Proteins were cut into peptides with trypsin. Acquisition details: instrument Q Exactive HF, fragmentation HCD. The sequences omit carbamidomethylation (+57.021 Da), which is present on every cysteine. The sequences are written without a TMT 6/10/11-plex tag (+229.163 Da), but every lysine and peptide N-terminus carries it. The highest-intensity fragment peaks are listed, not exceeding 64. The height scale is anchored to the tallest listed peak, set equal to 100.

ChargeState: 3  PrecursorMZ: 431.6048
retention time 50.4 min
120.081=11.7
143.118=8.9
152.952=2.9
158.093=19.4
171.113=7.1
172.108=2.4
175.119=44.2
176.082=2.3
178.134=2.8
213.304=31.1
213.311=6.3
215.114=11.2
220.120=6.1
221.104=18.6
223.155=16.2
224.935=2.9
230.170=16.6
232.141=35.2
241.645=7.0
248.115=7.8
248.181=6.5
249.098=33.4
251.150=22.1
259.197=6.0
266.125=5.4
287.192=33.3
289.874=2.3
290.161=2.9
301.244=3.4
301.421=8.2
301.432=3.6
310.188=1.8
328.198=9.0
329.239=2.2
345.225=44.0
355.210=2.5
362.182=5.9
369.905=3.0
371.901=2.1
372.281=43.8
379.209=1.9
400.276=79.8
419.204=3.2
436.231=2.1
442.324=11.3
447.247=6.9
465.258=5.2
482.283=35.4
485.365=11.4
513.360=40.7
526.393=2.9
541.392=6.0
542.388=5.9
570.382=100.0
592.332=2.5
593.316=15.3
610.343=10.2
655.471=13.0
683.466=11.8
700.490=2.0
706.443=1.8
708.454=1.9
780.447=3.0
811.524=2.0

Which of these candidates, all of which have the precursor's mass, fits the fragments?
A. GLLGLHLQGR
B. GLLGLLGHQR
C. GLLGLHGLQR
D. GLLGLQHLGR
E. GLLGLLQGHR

Candidate D, GLLGLQHLGR.

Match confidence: almost certain, 99%
Annotation: 143.118 = LG-CO internal | 158.093 = y1-NH3 | 171.113 = LG internal | 175.119 = y1 | 215.114 = y2-NH3 | 223.155 = HL-CO internal | 230.170 = tag ion | 232.141 = y2 | 241.645 = y4²⁺ | 251.150 = HL internal | 259.197 = a1 | 266.125 = QH internal | 287.192 = b1 | 328.198 = y3-NH3 | 345.225 = y3 | 372.281 = a2 | 379.209 = LQH internal | 400.276 = b2 | 436.231 = GLQH internal | 465.258 = y4-NH3 | 482.283 = y4 | 485.365 = a3 | 513.360 = b3 | 542.388 = a4 | 570.382 = b4 | 593.316 = y5-NH3 | 610.343 = y5 | 655.471 = a5 | 683.466 = b5 | 780.447 = y7 | 811.524 = b6